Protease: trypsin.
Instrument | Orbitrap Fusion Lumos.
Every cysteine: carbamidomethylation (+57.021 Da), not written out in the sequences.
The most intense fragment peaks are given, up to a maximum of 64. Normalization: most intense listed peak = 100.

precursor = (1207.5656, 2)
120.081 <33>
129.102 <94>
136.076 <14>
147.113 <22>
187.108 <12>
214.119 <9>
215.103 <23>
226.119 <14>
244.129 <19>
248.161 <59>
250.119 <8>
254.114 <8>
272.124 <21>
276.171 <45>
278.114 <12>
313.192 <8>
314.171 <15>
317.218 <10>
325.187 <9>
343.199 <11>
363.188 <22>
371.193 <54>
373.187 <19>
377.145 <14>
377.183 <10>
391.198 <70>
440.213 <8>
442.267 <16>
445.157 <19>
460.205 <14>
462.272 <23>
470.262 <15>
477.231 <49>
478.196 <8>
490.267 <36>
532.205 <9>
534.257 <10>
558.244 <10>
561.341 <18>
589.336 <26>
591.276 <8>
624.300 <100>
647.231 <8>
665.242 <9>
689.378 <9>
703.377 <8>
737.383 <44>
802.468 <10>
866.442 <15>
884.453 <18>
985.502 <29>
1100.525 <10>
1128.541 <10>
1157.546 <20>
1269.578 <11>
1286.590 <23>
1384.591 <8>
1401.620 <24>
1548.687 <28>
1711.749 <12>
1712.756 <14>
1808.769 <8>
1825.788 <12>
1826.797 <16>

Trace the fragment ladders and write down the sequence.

Precursor m/z = 1207.5656, charge = 2+, neutral mass = 2413.117 Da.

y fragments, read from the C-terminus, starting with one water and one proton (19.018):
y1 147.113: +128.095 = K
y2 248.161: +101.048 = T
y3 363.188: +115.027 = D
y4 477.231: +114.043 = N
y5 624.300: +147.069 = F
y6 737.383: +113.083 = L/I
y7 884.453: +147.070 = F
y8 985.502: +101.049 = T
y9 1100.525: +115.023 = D
y10 1157.546: +57.021 = G
y11 1286.590: +129.044 = E
y12 1401.620: +115.030 = D
y13 1548.687: +147.067 = F
y14 1711.749: +163.062 = Y
y15 1825.788: +114.039 = N
Gap between the last y ion and the whole peptide (MH+): 588.34 = an open gap

b ladder as read from the N-terminus, with a proton (1.007) as the base:
b2 276.171: +275.164 = a gap (could be F + K, in either order)
b3 391.198: +115.027 = D
b4 490.267: +99.069 = V
b5 589.336: +99.069 = V
b6 703.377: +114.041 = N
b7 866.442: +163.065 = Y
b9 1128.541: +262.099 = a gap (could be D + F, or M + M, in either order)

Combined: [275.164 Da]DVVNYFDEGDTFLFNDTK. These steps give only the mass of each gap. Each L may be isoleucine.

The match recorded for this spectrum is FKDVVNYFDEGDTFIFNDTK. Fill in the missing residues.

FK weighs 275.163, for the gap of 275.164.
Total: 2413.111 Da calculated, 2413.117 Da from the precursor.

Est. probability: 99%
Fragment assignments:
147.113	y1
248.161	y2
363.188	y3
477.231	y4
624.300	y5
737.383	y6
884.453	y7
985.502	y8
1100.525	y9
1157.546	y10
1286.590	y11
1401.620	y12
1548.687	y13
1711.749	y14
1825.788	y15
276.171	b2
391.198	b3
490.267	b4
589.336	b5
703.377	b6
866.442	b7
1128.541	b9
129.102	y1-H2O
460.205	y4-NH3
1384.591	y12-NH3
1808.769	y15-NH3
373.187	b3-H2O
462.272	a4
561.341	a5
187.108	int(DV-CO)
214.119	int(VN)
215.103	int(DV)
244.129	int(KD)
250.119	int(NY-CO)
278.114	int(NY)
314.171	int(DVV)
343.199	int(KDV)
377.145	int(FND)
377.183	int(VNY)
442.267	int(KDVV)
478.196	int(FNDT)
120.081	imm F
136.076	imm Y
1712.756	y14 isotope
1826.797	y15 isotope